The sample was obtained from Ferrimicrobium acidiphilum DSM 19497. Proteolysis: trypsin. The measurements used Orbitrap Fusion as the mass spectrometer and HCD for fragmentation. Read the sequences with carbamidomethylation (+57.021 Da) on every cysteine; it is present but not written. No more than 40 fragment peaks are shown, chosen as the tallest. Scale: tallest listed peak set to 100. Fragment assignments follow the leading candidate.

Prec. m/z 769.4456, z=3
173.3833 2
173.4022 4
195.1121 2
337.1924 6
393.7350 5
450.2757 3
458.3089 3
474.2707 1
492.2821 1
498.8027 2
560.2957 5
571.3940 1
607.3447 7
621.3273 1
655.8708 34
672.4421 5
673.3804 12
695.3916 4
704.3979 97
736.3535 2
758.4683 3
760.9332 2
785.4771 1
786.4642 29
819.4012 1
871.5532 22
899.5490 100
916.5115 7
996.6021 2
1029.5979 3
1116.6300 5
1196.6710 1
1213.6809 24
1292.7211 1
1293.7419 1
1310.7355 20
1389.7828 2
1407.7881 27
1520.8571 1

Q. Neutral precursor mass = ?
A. M = (m/z − 1.00728) × 3 = 2305.315 Da.

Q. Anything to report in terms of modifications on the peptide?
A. Nope.

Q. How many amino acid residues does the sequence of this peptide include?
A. 20 residues.

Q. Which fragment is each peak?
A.
- 899.5490: b7
- 704.3979: y13 2+
- 655.8708: y12 2+
- 786.4642: b6
- 1407.7881: y13
- 1213.6809: y11
- 871.5532: a7
- 1310.7355: y12
- 673.3804: b5
- 607.3447: y11 2+
- 916.5115: y8
- 337.1924: b5 2+
- 560.2957: b4
- 393.7350: b6 2+
- 1116.6300: y10
- 672.4421: y6
- 695.3916: y13-H2O 2+
- 1029.5979: y9
- 758.4683: a6
- 458.3089: y4
- 450.2757: b7 2+
- 996.6021: b8
- 195.1121: internal PP
- 760.9332: y14 2+
- 1389.7828: y13-H2O
- 498.8027: b8 2+
- 1292.7211: y12-H2O
- 621.3273: internal PPPSIE
- 571.3940: y5
- 492.2821: internal PPPSI

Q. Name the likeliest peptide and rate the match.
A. RFQQLIIPPPSIEDTIGILR
Match probability: 99%
Other contenders: none